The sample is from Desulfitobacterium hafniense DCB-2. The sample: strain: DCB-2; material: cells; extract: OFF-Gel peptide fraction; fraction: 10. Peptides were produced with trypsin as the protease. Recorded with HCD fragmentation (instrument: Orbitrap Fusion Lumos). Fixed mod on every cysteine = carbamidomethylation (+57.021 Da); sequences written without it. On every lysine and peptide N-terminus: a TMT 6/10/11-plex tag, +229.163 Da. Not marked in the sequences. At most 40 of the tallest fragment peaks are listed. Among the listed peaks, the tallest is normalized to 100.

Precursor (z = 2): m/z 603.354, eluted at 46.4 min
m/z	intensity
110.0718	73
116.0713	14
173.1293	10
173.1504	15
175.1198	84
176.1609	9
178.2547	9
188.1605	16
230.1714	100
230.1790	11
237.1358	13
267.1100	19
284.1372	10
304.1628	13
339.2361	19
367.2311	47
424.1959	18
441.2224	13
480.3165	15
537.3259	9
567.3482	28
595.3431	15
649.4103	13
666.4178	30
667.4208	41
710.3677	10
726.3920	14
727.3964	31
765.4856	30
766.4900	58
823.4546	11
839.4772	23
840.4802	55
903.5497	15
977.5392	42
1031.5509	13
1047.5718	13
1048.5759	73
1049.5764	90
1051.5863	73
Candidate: HLSVVHER, high, 99%
Formula: C50[13C]4H89N16[15N]O14; Theoretical neutral mass: 1204.6879 Da; Cleavages seen: 7 of 7; Taxon: Desulfitobacterium hafniense; Stretches of unproven order: none
Explained peaks:
- y1, 175.1198
- y2, 304.1628
- y3, 441.2224
- y6, 726.3920
- y7, 839.4772
- b1, 367.2311
- b2, 480.3165
- b3, 567.3482
- b4, 666.4178
- b5, 765.4856
- y3-NH3, 424.1959
- a1, 339.2361
- immonium H, 110.0718
- intact tag, 230.1714